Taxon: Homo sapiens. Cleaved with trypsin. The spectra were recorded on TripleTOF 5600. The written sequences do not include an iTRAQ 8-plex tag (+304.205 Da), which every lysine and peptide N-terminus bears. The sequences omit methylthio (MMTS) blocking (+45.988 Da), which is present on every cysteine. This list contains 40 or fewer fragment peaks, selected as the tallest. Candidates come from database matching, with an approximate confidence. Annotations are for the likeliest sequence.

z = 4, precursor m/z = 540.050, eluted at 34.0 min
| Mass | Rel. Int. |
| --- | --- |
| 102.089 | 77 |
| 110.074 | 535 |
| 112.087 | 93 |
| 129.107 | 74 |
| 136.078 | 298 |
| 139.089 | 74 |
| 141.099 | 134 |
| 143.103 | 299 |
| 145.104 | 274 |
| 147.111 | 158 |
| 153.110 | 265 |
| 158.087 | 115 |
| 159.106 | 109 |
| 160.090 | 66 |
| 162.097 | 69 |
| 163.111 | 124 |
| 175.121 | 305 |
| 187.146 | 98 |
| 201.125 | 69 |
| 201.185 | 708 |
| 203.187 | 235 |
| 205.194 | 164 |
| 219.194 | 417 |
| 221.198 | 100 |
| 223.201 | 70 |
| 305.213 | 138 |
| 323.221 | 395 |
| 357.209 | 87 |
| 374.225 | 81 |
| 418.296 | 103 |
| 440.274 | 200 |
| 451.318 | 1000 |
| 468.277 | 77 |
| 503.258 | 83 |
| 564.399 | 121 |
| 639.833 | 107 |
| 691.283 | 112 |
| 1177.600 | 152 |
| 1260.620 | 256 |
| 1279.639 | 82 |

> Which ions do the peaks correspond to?
451.32 y1 | 564.40 y2 | 440.27 y5(2+) | 357.21 b3(2+) | 503.26 b5(2+) | 1177.60 b7 | 639.83 b8(2+) | 1260.62 b8-H2O | 110.07 imm. H | 112.09 imm. R-NH3 | 136.08 imm. Y | 305.21 tag ion

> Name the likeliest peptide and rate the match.
HRDYETATLSDIK
Conf.: 0.99
Runners-up: nothing close

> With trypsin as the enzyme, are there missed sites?
The enzyme failed to cut after R2, giving a count of 1.

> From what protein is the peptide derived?
Alpha-actinin-4 (ACTN4, O43707), residues 438 to 450.

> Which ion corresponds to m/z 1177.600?
That peak, m/z 1177.600, is b7: the first 7 residues (HRDYETA), charge 1+.

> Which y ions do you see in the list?
y1, y2 and y5.